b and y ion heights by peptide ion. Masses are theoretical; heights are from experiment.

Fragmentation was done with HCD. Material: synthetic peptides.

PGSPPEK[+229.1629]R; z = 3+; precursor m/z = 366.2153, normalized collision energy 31
155.08 140 b2
175.12 140 y1
242.11 60 b3
266.69 230 y2^2+
379.74 140 y4^2+
428.27 370 y5^2+
471.78 220 y6^2+
500.29 999 y7^2+
758.47 80 y4

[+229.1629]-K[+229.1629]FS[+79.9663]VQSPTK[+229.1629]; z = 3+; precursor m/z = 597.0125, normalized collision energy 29
287.69 100 y3^2+
294.22 110 b1^2+
331.21 50 y4^2+
367.75 150 b2^2+
376.28 160 y1
451.25 100 b3^2+
477.32 80 y2
500.79 60 b4^2+
574.38 999 y3
587.43 40 b1
608.33 260 b6^2+
661.41 559 y4
789.47 150 y5
888.54 190 y6

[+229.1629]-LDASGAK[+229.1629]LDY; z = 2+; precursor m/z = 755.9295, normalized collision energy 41
343.25 250 b1
458.28 999 b2
529.32 240 b3
551.34 170 b7^2+
607.88 40 b8^2+
616.35 180 b4
665.39 160 b9^2+
673.37 280 b5
744.41 260 b6
767.45 120 y4
838.49 50 y5
895.51 100 y6
982.54 80 y7
1053.58 140 y8
1168.60 70 y9

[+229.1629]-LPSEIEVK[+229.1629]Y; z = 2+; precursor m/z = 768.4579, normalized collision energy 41
343.25 999 b1
384.23 10 y4^2+
440.31 50 b2
527.34 60 b3
539.34 599 y2
638.41 410 y3
656.38 330 b4
677.92 30 b8^2+
767.45 300 y4
769.47 120 b5
880.53 150 y5
898.51 290 b6
997.58 80 b7
1009.58 60 y6
1096.61 100 y7
1193.66 440 y8

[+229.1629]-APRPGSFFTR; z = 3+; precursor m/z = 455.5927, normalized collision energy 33
175.12 739 y1
276.17 60 y2
277.68 999 b3^2+
301.21 649 b1
354.72 40 b5^2+
398.24 90 b6^2+
406.21 390 y7^2+
423.24 330 y3
471.77 430 b7^2+
532.79 360 y9^2+
545.31 649 b8^2+
570.30 230 y4
595.83 559 b9^2+
657.34 240 y5
714.36 280 y6
811.41 679 y7